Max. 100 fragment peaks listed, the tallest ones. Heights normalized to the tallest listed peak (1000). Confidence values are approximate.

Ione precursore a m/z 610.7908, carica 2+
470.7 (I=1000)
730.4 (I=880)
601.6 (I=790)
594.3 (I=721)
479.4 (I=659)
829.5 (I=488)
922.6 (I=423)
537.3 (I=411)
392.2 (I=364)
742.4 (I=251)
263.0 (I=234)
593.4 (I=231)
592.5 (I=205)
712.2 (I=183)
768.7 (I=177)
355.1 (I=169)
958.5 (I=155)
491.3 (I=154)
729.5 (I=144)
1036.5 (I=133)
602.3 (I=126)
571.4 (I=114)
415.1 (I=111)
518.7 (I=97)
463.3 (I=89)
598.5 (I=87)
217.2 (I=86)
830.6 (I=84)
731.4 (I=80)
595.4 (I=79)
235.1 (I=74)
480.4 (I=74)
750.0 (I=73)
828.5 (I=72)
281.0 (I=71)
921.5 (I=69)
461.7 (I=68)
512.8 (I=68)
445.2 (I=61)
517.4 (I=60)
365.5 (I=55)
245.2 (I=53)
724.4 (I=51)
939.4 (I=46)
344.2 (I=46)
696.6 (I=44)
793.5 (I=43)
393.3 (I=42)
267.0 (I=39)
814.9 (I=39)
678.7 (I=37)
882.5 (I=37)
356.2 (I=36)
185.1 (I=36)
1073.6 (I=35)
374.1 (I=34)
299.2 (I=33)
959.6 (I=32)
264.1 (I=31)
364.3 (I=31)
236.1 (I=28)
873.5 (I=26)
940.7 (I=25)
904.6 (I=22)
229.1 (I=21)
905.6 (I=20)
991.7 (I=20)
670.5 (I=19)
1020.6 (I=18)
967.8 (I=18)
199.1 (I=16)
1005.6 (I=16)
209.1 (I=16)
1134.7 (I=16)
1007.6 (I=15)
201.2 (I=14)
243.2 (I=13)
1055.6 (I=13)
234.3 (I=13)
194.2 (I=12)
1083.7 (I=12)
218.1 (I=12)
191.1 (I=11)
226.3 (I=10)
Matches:
1. FDEVK(+8)DMYR(+10)	high
Molecular formula: C41[13C]12H79N7[15N]6O17S | Theoretical neutral mass: 1219.5662 Da | Mass error: +0.7 ppm | Explained intensity: 68% | Bond coverage: 8 of 8 | Organism: Staphylococcus aureus | Observed mass: 1219.567 Da | Residues whose order the peaks leave open: none
Ions assigned: 470.7 -> y7-H2O^2, 730.4 -> y5, 601.6 -> p-H2O^2, 594.3 -> y4, 479.4 -> y3, 829.5 -> y6, 537.3 -> y8^2, 392.2 -> b3, 742.4 -> b6, 263.0 -> b2, 958.5 -> y7, 491.3 -> b4, 1036.5 -> b8, 415.1 -> y6^2, 518.7 -> b8^2, 463.3 -> a4, 830.6 -> y6 isotope, 731.4 -> y5 isotope, 595.4 -> y4 isotope, 235.1 -> a2, 480.4 -> y3 isotope, 245.2 -> b2-H2O, 724.4 -> b6-H2O, 393.3 -> b3 isotope, 185.1 -> y1, 1073.6 -> y8, 959.6 -> y7 isotope, 364.3 -> a3, 873.5 -> b7, 1055.6 -> y8-H2O

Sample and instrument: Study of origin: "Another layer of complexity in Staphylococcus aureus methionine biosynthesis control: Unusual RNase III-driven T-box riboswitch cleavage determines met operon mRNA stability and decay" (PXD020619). The sample under study is from Staphylococcus aureus subsp. aureus str. Newman. Recorded for this sample: strain: Newman; material: cells; medium: chemically defined medium without methionine; treatment: methionine addition after methionine deprivation; dose: 10 mM methionine. Protease for the digest: trypsin. MS2 resolution: low (0.5 m/z tolerance).